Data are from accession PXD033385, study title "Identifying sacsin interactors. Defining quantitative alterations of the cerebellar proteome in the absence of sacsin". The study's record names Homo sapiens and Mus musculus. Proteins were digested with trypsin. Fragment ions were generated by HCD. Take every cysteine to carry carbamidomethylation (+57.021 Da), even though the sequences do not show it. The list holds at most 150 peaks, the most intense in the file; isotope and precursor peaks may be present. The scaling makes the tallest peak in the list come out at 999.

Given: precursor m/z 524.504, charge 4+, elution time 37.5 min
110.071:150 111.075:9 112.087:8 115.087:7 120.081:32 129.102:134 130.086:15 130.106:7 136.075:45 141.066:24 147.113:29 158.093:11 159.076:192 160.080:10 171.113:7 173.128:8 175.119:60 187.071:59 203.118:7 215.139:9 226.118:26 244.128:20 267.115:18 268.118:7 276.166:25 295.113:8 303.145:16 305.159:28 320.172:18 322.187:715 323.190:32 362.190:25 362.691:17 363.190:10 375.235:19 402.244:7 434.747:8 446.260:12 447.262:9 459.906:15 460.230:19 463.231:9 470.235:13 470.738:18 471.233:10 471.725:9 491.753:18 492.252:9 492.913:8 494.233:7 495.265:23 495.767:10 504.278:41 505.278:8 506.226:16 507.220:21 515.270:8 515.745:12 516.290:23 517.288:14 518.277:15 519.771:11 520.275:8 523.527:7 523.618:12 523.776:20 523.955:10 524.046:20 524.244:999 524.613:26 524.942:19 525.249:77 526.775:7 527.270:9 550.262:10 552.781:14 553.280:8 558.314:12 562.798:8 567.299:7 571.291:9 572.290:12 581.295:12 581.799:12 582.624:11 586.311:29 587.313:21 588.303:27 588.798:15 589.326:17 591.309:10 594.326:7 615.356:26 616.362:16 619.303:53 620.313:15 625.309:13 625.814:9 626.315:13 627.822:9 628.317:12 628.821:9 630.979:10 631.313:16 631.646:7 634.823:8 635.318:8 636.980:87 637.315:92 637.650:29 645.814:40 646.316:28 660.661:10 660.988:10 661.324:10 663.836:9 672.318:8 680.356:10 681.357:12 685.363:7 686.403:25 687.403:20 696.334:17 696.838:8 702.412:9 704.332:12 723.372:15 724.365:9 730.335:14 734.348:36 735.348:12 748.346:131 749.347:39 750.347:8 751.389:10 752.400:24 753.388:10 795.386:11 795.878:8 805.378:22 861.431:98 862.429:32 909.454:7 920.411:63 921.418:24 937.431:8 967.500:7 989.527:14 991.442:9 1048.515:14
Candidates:
1) DAYRPTTDADKIEDEVTR	99%
Modifications: none
Elemental formula: C87H139N25O35
Calculated monoisotopic mass: 2093.9865 Da
Bonds covered: 16 of 17
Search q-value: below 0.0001
Neutral mass: 2093.987 Da
Order taken from the database: P5-T6
Peaks accounted for: imm. R-NH3 = 112.087; imm. Y = 136.075; y1-NH3 = 158.093; a2 = 159.076; a2 iso1 = 160.080; y1 = 175.119; b2 = 187.071; y4-NH3^2 = 244.128; y2 = 276.166; y3 = 375.235; y8^2 = 495.265; y8^2 iso1 = 495.767; y4 = 504.278; y4 iso1 = 505.278; y9^2 = 552.781; y9^2 iso1 = 553.280; y15^3 = 582.624; y10^2 = 588.303; y5 = 619.303; y16^3 = 636.980; y16^3 iso1 = 637.315; y16^3 iso2 = 637.650; y11^2 = 645.814; y11^2 iso1 = 646.316; y17^3 = 660.661; y12^2 = 696.334; y12^2 iso1 = 696.838; b6 = 704.332; y6-H2O = 730.335; y6 = 748.346; y6 iso1 = 749.347; y6 iso2 = 750.347; y14^2 = 795.386; b7 = 805.378; y7 = 861.431; y7 iso1 = 862.429; b8 = 920.411; b8 iso1 = 921.418; y8 = 989.527; b9 = 991.442